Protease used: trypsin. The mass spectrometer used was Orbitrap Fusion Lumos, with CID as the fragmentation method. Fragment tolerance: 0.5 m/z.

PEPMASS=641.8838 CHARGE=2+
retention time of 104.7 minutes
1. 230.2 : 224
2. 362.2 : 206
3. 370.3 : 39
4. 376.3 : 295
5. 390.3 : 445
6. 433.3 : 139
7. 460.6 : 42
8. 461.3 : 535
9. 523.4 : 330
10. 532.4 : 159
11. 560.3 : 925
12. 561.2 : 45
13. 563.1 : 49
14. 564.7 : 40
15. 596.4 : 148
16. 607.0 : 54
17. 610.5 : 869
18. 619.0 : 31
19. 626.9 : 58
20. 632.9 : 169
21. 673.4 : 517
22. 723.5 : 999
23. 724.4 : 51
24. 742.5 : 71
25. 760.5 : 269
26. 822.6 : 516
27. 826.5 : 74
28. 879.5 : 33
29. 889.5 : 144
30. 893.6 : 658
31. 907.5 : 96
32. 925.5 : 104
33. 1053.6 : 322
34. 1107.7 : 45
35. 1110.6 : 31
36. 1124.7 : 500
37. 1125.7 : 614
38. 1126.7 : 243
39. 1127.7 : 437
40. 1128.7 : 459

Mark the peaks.
376.3 [y1 +K(tmt)] | 523.4 [y2 +F] | 610.5 [y3 +S] | 723.5 [y4 +L] | 822.6 [y5 +V] | 893.6 [y6 +A] | 390.3 [b1 +(tmt)-C(cam)] | 461.3 [b2 +A] | 560.3 [b3 +V] | 673.4 [b4 +L] | 760.5 [b5 +S] | 907.5 [b6 +F] | 742.5 [b5-H2O] | 889.5 [b6-H2O] | 362.2 [a1] | 433.3 [a2] | 532.4 [a3] | 879.5 [a6] | 632.9 [parent-H2O²⁺] | 561.2 [b3 M+1] | 724.4 [y4 M+1]

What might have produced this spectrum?
(tmt)-C(cam)AVLSFK(tmt)
Confidence: 99%
Not ruled out: none